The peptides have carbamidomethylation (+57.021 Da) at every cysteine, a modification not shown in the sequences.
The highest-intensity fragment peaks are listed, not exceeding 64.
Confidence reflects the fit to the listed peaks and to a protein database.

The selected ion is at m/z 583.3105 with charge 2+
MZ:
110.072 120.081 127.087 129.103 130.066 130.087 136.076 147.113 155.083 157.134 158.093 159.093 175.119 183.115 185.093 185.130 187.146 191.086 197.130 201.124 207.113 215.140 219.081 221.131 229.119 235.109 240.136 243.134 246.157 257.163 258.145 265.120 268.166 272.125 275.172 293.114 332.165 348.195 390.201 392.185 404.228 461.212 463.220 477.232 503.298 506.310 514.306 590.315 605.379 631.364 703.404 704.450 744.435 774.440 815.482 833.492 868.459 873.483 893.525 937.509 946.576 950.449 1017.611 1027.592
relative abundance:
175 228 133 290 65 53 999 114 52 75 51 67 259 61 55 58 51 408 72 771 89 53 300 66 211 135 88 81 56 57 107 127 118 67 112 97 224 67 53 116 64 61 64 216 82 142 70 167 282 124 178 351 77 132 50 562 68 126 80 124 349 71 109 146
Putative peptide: DIYALISDQK (confidence 99%)
Calculated monoisotopic mass: 1164.6027 Da; Precursor error: +3.3 ppm; Share of listed intensity explained: 38%; Cleavages seen: 8 of 9; From protein: Epiplakin (EPPK1, P58107); Residues: 2039-2048; Taxon: Homo sapiens; Stretches of unproven order: D1-I2
Peaks accounted for:
y1: 147.11
y2: 275.17
y3: 390.20
y4: 477.23
y5: 590.32
y6: 703.40
y7: 774.44
y8: 937.51
b2: 229.12
b3: 392.19
b4: 463.22
y1-H2O: 129.10
y1-NH3: 130.09
y2-H2O: 257.16
y2-NH3: 258.15
a2: 201.12
internal IYA: 348.20
immonium Y: 136.08

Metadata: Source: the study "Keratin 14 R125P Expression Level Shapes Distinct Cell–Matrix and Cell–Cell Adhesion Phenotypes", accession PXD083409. The specimen is from Homo sapiens. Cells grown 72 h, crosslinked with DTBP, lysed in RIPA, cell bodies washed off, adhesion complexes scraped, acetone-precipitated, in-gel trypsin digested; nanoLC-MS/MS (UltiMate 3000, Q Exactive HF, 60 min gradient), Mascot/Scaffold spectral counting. Sample conditions: material: integrin adhesion complexes from keratinocytes; time: 72 h culture; extract: DTBP-crosslinked integrin adhesion complex isolation, in-gel trypsin digestion. Proteins were cut into peptides with trypsin. What were the spectra measured on? Q Exactive HF.